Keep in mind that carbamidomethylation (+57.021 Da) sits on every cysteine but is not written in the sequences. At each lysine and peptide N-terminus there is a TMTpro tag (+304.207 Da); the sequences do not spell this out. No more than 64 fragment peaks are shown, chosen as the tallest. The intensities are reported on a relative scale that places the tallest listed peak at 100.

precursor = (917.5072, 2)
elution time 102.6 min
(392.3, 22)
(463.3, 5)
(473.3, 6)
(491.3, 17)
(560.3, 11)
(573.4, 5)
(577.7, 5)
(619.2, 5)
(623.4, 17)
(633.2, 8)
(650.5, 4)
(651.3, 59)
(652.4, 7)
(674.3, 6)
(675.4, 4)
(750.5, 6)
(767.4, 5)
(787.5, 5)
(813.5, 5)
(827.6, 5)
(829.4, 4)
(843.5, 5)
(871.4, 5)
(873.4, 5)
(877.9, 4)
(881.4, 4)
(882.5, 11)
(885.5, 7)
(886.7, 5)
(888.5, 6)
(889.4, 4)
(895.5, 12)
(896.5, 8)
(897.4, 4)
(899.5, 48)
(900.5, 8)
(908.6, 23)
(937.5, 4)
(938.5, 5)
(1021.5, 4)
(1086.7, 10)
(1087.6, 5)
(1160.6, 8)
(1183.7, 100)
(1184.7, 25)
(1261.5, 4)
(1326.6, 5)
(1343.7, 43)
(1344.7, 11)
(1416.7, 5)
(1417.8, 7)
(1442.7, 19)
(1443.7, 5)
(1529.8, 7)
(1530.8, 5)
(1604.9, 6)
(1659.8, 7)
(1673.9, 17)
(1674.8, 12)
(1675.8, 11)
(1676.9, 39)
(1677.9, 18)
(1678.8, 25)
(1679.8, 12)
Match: SVCPPTTLTGVLER
Confidence: confident, 99%
Modified residues: only the fixed ones | Formula: C73[13C]7H137N19[15N]2O25S | Theoretical neutral mass: 1832.9991 Da | Intensity explained: 56% | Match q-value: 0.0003 | Taxon: Homo sapiens
Ions assigned:
  573.4 y5
  674.3 y6
  787.5 y7
  888.5 y8
  1086.7 y10
  1183.7 y11
  1343.7 y12
  1442.7 y13
  392.3 b1
  491.3 b2
  651.3 b3
  1160.6 b8
  1417.8 b11
  1659.8 b13
  871.4 y8-NH3
  1326.6 y12-NH3
  473.3 b2-H2O
  633.2 b3-H2O
  827.6 b5-H2O
  463.3 a2
  623.4 a3
  908.6 parent-H2O++
  652.4 b3 M+1
  889.4 y8 M+1
  1087.6 y10 M+1
  1184.7 y11 M+1
  1344.7 y12 M+1
  1443.7 y13 M+1

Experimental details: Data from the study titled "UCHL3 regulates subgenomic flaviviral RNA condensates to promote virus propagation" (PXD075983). The sample comes from Homo sapiens. The sample was digested using trypsin. Instrument used: Q Exactive HF. Fragmentation used: CID. Fragment masses are of low resolution, good to about 0.5 m/z.